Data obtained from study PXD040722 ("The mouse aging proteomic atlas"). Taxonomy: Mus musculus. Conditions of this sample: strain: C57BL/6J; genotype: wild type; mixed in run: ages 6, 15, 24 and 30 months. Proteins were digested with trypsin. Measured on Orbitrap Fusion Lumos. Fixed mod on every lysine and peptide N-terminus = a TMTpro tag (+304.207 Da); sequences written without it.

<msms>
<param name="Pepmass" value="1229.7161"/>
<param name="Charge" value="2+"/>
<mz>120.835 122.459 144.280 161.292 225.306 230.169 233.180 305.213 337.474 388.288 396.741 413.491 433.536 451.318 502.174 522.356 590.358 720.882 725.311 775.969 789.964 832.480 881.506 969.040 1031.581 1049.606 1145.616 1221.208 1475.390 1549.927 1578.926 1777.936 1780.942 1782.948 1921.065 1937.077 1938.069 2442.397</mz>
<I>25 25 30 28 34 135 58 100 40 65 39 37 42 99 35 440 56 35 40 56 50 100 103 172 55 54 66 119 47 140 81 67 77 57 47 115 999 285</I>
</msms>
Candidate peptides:
1. ERIEAQNKPFDAK (99%)
Modified residues: only the fixed ones | Monoisotopic mass: 2457.4161 Da | Backbone bonds with an ion: 7 of 12 | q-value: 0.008
Fragment assignments: 305.213 -> tag ion; 451.318 -> y_1; 522.356 -> y_2; 590.358 -> b_2; 832.480 -> b_4; 881.506 -> y_5; 969.040 -> b_11^2+; 1031.581 -> b_6; 1145.616 -> b_7; 1221.208 -> p-17^2+; 1937.077 -> b_11